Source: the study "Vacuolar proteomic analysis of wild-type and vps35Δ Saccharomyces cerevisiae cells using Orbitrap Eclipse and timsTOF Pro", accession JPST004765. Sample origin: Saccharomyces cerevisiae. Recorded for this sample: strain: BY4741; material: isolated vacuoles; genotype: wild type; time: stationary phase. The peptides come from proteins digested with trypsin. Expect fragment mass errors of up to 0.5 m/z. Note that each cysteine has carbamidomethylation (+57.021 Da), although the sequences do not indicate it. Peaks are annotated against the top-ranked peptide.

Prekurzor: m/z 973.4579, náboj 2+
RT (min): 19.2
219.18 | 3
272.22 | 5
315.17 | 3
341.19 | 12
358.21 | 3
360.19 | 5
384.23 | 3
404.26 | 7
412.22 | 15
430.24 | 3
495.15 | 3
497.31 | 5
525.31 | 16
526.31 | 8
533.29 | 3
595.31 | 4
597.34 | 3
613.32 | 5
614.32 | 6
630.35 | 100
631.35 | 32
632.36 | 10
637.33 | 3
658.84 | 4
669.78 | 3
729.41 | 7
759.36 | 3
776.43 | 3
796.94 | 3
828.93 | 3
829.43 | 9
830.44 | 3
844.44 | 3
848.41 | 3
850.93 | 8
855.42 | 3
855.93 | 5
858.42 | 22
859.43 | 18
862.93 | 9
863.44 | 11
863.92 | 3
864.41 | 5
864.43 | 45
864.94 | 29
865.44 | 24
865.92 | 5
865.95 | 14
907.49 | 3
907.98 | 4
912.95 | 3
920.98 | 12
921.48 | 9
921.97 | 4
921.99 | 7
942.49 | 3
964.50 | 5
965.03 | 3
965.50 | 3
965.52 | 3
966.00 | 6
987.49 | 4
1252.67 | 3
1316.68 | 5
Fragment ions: 404.26 y4; 533.29 y5 +E; 630.35 y6 +P; 729.41 y7 +V; 844.44 y8 +D; 759.36 b7; 858.42 b8 +V; 864.43 b16++; 920.98 b17++ +L; 272.22 y3-H2O; 613.32 y6-NH3; 595.31 b6-NH3; 964.50 precursor-H2O++; 631.35 y6 iso1
Likeliest peptide: VFNGGHM(+15.99)VPFDVPENALS (confidence 99%)
Modifications: oxidation on M7 | Monoisotopic mass: 1944.9040 Da | Intensity explained: 44% | Bond coverage: 9 of 17 | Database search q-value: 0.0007 | Organism: Saccharomyces cerevisiae | Neutral mass: 1944.901 Da | Peptide ends: one end was not made by the enzyme | Stretches of unproven order: V1-M7, P9-F10, N15-A16